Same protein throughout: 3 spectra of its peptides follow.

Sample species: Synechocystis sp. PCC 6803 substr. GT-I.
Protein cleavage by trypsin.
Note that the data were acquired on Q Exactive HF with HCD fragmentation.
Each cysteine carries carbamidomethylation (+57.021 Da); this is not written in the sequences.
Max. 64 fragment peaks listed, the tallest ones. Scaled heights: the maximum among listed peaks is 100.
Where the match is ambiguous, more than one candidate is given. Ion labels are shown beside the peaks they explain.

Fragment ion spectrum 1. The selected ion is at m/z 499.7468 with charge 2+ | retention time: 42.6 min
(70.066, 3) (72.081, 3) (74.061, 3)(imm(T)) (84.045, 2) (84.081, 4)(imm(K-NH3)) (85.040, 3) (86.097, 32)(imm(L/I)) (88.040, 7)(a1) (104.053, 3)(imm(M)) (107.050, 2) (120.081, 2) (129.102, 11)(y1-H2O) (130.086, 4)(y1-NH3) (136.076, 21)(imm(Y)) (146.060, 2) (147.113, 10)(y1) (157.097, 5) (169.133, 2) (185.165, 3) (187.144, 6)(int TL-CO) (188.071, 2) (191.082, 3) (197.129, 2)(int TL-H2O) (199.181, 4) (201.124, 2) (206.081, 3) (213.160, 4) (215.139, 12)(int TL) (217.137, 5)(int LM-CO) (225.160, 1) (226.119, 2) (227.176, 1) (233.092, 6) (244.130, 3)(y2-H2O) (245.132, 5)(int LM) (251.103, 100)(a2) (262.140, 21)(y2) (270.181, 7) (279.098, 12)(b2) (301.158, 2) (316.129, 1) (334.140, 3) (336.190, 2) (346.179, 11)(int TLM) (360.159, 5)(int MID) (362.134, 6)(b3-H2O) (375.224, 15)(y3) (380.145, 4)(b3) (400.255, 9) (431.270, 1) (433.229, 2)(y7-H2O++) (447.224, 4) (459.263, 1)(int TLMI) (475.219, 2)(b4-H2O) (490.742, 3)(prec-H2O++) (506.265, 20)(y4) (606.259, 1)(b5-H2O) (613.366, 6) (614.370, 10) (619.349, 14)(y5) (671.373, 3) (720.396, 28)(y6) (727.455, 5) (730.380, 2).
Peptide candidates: {"DYTLMIDK": "near certain, 99%"}

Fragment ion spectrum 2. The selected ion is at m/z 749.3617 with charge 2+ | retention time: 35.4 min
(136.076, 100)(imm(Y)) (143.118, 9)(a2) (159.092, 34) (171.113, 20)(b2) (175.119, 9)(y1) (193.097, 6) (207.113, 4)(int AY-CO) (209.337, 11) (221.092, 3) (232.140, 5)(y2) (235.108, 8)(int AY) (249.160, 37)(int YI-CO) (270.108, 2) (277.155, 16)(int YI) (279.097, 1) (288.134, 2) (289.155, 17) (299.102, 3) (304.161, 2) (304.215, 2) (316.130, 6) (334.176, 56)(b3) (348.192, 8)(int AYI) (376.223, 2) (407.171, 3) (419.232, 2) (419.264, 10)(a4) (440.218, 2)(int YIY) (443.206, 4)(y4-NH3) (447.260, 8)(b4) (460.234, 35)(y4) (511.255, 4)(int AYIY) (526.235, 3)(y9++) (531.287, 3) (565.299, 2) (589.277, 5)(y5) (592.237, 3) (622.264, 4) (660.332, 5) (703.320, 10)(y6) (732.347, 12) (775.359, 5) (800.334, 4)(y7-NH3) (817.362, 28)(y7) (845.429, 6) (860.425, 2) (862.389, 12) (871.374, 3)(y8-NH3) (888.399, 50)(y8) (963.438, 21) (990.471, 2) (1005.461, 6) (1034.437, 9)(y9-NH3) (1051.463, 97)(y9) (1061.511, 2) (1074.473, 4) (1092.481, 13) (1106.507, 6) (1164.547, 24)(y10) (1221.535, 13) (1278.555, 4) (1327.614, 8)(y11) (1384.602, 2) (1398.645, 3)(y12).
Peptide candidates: {"VAYIYANNEPMGR": "near certain, 99%"}

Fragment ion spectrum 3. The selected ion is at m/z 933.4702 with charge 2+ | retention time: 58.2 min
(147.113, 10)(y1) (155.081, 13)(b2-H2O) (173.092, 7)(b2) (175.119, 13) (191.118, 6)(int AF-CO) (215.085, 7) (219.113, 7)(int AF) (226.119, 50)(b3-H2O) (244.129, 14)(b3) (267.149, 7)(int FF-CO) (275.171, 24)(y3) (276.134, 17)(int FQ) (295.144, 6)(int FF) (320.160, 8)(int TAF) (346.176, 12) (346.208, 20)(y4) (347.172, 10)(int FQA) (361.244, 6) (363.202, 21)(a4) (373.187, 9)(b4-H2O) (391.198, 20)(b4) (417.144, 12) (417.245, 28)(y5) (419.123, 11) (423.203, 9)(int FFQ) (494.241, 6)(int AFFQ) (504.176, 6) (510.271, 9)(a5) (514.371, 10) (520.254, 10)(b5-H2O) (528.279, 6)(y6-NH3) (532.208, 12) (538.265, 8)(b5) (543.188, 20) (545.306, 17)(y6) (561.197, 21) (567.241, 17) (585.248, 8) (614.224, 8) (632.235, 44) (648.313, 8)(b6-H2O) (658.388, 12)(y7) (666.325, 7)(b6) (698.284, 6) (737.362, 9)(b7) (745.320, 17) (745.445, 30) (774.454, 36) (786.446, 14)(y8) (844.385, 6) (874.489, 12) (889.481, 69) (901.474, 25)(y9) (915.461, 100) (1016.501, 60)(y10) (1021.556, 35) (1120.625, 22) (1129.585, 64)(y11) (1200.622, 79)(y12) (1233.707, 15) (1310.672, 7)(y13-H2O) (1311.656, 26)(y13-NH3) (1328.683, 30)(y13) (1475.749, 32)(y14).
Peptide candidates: {"ATAFFQALDDQLQAAGAK": "near certain, 99%"}

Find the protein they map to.
Slr0645 protein (slr0645, Q55727).

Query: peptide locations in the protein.
DYTLMIDK (11-18), VAYIYANNEPMGR (76-88), ATAFFQALDDQLQAAGAK (162-179).

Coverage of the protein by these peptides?
The covered part amounts to 39 of 206 residues (19%).